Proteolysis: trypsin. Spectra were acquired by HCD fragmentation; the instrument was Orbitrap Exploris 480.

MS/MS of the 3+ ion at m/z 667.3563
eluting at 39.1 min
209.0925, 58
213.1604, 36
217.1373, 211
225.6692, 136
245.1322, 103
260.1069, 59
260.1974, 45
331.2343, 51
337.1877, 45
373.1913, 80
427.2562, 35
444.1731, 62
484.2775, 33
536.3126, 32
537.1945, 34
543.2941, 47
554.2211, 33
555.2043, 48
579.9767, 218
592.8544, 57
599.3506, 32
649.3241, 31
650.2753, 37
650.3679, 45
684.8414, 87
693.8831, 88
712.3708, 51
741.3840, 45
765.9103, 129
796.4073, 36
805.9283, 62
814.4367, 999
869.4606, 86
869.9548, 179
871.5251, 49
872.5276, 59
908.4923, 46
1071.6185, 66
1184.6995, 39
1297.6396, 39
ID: LMQPGSSDINLERVEALK 99%
Molecular formula: C85H146N24O29S
Error: +3.1 ppm
Bond coverage: 9 of 17
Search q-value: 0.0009
Neutral mass: 1999.047 Da
Order taken from the database: L1-M2, G5-S6, N10-E15, L17-K18
Matched peaks: 260.1974 y2; 331.2343 y3; 1071.6185 y9; 536.3126 y9++; 1184.6995 y10; 592.8544 y10++; 650.3679 y11++; 693.8831 y12++; 765.9103 y14++; 814.4367 y15++; 543.2941 y15+++; 245.1322 b2; 373.1913 b3; 805.9283 y15-NH3++; 869.4606 y16-H2O++; 869.9548 y16-NH3++; 217.1373 a2; 260.1069 internal MQ; 444.1731 internal PGSSD